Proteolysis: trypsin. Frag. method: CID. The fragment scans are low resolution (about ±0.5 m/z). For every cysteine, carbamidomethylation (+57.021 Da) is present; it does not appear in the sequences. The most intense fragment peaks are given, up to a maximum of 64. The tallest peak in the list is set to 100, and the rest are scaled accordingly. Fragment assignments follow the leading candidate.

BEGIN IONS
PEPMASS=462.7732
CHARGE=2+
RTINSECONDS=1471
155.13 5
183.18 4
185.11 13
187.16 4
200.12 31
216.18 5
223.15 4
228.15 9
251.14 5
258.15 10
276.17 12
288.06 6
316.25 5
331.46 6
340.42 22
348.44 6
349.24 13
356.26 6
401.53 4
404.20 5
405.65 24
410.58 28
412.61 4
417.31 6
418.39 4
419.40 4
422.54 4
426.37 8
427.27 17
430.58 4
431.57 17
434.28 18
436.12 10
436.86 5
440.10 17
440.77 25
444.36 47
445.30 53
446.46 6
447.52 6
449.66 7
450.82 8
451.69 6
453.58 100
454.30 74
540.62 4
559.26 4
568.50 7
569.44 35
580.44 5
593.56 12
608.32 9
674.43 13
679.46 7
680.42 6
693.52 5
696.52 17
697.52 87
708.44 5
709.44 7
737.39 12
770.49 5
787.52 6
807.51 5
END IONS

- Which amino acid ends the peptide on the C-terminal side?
  Arginine, symbol R.

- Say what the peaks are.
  [(185.11, "y1 +R[Label:13C(6)15N(4)]"), (569.44, "y4 +TFK[Label:13C(6)15N(2)]"), (697.52, "y5 +Q"), (349.24, "y5^2"), (228.15, "b2 +NI"), (356.26, "b3 +Q"), (679.46, "y5-H2O"), (340.42, "y5-H2O^2"), (440.10, "b4-NH3"), (200.12, "a2"), (453.58, "parent-H2O^2")]

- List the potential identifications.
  {"NIQTFK[Label:13C(6)15N(2)]R[Label:13C(6)15N(4)]": "probable"}

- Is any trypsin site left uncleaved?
  Zero missed sites.